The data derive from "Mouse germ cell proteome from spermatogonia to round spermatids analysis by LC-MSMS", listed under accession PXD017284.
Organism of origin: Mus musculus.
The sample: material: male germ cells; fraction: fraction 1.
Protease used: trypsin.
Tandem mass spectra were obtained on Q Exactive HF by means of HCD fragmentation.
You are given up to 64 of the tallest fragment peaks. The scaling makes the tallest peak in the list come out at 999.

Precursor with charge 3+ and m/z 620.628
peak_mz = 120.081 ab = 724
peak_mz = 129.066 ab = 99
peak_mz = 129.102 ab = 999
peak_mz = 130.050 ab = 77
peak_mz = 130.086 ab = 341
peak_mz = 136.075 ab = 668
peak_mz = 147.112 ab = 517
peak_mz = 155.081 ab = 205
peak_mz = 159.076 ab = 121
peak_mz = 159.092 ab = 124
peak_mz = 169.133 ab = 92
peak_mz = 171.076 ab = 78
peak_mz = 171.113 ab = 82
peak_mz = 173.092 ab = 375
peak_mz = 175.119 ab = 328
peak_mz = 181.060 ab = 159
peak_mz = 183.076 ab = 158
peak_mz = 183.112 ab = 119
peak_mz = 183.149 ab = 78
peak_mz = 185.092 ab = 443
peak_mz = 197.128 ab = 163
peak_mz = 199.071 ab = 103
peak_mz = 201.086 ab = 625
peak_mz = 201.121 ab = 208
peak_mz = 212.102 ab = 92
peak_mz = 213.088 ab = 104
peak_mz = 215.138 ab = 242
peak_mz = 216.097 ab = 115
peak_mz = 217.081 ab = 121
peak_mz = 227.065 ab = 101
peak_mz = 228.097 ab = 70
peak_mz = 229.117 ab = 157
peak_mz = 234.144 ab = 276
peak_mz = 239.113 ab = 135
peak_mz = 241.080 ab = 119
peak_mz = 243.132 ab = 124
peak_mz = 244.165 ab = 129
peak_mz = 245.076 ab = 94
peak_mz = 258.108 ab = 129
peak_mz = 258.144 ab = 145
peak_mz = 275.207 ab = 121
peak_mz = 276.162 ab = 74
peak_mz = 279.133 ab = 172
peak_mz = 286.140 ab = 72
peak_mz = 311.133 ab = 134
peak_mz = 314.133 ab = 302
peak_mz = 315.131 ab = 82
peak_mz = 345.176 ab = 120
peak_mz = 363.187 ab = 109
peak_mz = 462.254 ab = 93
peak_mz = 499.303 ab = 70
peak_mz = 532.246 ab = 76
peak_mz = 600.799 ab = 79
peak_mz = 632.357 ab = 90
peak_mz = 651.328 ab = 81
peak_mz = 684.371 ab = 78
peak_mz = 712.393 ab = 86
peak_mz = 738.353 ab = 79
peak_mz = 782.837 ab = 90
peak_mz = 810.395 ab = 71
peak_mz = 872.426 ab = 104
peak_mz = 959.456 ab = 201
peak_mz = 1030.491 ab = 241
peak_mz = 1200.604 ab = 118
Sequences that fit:
1. [+42.0106]-AAEASSTGLASC[+57.0215]HLVESK 0.99
Modifications: acetylation on the N-terminus and carbamidomethylation on C12
Formula: C76H126N22O30S
Theoretical neutral mass: 1858.8731 Da
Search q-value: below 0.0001
Source protein: RING finger protein 17 (Rnf17, Q99MV7)
Protein positions: 2-19
Order not shown by the fragments: A1-A2, G8-L9, H13-L14
Peak labels:
peak_mz = 120.081 ab = 724 annotation = unassigned
peak_mz = 129.066 ab = 99 annotation = unassigned
peak_mz = 129.102 ab = 999 annotation = y1-H2O
peak_mz = 130.050 ab = 77 annotation = unassigned
peak_mz = 130.086 ab = 341 annotation = y1-NH3
peak_mz = 136.075 ab = 668 annotation = unassigned
peak_mz = 147.112 ab = 517 annotation = y1
peak_mz = 155.081 ab = 205 annotation = unassigned
peak_mz = 159.076 ab = 121 annotation = unassigned
peak_mz = 159.092 ab = 124 annotation = unassigned
peak_mz = 169.133 ab = 92 annotation = unassigned
peak_mz = 171.076 ab = 78 annotation = unassigned
peak_mz = 171.113 ab = 82 annotation = unassigned
peak_mz = 173.092 ab = 375 annotation = y3-H2O++
peak_mz = 175.119 ab = 328 annotation = unassigned
peak_mz = 181.060 ab = 159 annotation = unassigned
peak_mz = 183.076 ab = 158 annotation = unassigned
peak_mz = 183.112 ab = 119 annotation = unassigned
peak_mz = 183.149 ab = 78 annotation = unassigned
peak_mz = 185.092 ab = 443 annotation = b2
peak_mz = 197.128 ab = 163 annotation = unassigned
peak_mz = 199.071 ab = 103 annotation = unassigned
peak_mz = 201.086 ab = 625 annotation = unassigned
peak_mz = 201.121 ab = 208 annotation = unassigned
peak_mz = 212.102 ab = 92 annotation = unassigned
peak_mz = 213.088 ab = 104 annotation = unassigned
peak_mz = 215.138 ab = 242 annotation = unassigned
peak_mz = 216.097 ab = 115 annotation = unassigned
peak_mz = 217.081 ab = 121 annotation = unassigned
peak_mz = 227.065 ab = 101 annotation = unassigned
peak_mz = 228.097 ab = 70 annotation = unassigned
peak_mz = 229.117 ab = 157 annotation = unassigned
peak_mz = 234.144 ab = 276 annotation = y2
peak_mz = 239.113 ab = 135 annotation = unassigned
peak_mz = 241.080 ab = 119 annotation = unassigned
peak_mz = 243.132 ab = 124 annotation = unassigned
peak_mz = 244.165 ab = 129 annotation = unassigned
peak_mz = 245.076 ab = 94 annotation = unassigned
peak_mz = 258.108 ab = 129 annotation = unassigned
peak_mz = 258.144 ab = 145 annotation = unassigned
peak_mz = 275.207 ab = 121 annotation = unassigned
peak_mz = 276.162 ab = 74 annotation = unassigned
peak_mz = 279.133 ab = 172 annotation = unassigned
peak_mz = 286.140 ab = 72 annotation = a3
peak_mz = 311.133 ab = 134 annotation = unassigned
peak_mz = 314.133 ab = 302 annotation = b3
peak_mz = 315.131 ab = 82 annotation = unassigned
peak_mz = 345.176 ab = 120 annotation = y3-H2O
peak_mz = 363.187 ab = 109 annotation = y3
peak_mz = 462.254 ab = 93 annotation = y4
peak_mz = 499.303 ab = 70 annotation = unassigned
peak_mz = 532.246 ab = 76 annotation = unassigned
peak_mz = 600.799 ab = 79 annotation = y11++
peak_mz = 632.357 ab = 90 annotation = unassigned
peak_mz = 651.328 ab = 81 annotation = y12++
peak_mz = 684.371 ab = 78 annotation = unassigned
peak_mz = 712.393 ab = 86 annotation = y6
peak_mz = 738.353 ab = 79 annotation = y14++
peak_mz = 782.837 ab = 90 annotation = unassigned
peak_mz = 810.395 ab = 71 annotation = unassigned
peak_mz = 872.426 ab = 104 annotation = y7
peak_mz = 959.456 ab = 201 annotation = y8
peak_mz = 1030.491 ab = 241 annotation = y9
peak_mz = 1200.604 ab = 118 annotation = y11